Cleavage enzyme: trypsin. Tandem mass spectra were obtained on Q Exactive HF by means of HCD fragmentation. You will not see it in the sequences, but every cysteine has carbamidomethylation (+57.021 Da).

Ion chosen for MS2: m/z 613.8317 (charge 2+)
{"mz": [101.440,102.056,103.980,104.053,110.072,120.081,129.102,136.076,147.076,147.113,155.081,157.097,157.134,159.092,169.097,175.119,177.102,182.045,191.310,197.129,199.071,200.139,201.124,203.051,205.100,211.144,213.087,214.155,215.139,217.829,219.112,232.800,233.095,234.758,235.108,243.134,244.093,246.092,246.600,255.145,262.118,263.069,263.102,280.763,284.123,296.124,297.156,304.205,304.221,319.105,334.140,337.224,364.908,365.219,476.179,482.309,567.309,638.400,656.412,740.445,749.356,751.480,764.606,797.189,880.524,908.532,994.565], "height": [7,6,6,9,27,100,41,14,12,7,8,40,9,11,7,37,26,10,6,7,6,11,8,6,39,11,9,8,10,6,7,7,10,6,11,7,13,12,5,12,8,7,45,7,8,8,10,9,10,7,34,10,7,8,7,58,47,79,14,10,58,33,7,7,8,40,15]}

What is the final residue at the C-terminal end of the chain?
It is arginine (R).

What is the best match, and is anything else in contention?
  TMNEIGVPLPR [99%]

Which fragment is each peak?
imm E (102.056), imm M (104.053), y1 (175.119), a2 (205.100), b2 (233.095), y2-NH3 (255.145), b4 (476.179), y4 (482.309), y6 (638.400), y7 (751.480), y8 (880.524), y9 (994.565)

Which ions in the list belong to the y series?
y1, y4, y6, y7, y8 and y9.

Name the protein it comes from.
Nuclear pore complex protein Nup155 (NUP155, O75694), residues 1288 to 1298.

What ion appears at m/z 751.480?
m/z 751.480 represents y7, namely the last 7 residues (IGVPLPR), charge 1+.